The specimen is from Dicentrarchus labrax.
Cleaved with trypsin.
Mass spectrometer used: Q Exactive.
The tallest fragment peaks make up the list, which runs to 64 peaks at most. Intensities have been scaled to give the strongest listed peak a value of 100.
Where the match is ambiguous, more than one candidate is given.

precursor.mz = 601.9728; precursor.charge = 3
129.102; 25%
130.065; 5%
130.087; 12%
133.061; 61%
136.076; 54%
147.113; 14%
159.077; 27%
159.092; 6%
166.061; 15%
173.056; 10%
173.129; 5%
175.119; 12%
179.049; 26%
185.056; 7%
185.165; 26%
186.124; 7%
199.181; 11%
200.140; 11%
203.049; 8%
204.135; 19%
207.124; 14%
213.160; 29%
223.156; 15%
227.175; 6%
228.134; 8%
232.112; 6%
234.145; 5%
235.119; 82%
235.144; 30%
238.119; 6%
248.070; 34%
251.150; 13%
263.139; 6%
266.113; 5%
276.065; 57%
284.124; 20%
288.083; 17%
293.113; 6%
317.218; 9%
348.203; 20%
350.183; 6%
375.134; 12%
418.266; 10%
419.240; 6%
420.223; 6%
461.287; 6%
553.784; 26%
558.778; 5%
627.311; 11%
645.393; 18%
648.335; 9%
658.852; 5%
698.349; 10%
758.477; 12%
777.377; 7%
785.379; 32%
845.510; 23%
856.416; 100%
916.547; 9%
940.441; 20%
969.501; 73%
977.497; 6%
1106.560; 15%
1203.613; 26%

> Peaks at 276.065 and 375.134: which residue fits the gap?
The two peaks differ by 99.069; this matches valine (V), residue mass 99.068.

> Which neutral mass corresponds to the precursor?
1802.897 Da, calculated as (m/z − 1.00728) × 3.

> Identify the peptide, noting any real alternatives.
N[+0.9840]C[+57.0215]VILPHIASASYTTR
Reliability: 99%

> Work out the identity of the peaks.
136.076 → Y immonium
175.119 → y1+
248.070 → a2+
276.065 → b2+
348.203 → int(LPH)
375.134 → b3+
419.240 → int(PHIA)
461.287 → int(ILPH)
553.784 → b10++
627.311 → y5+
658.852 → y12++
698.349 → b6+
785.379 → y7+
856.416 → y8+
969.501 → y9+
1106.560 → b10+
1203.613 → y11+

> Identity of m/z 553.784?
The signal at m/z 553.784 corresponds to b10++, namely the first 10 residues (NCVILPHIAS), charge 2+.

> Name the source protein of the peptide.
Glyoxylate reductase/hydroxypyruvate reductase (grhprb, A0A8C4IWT2), residues 318 to 333.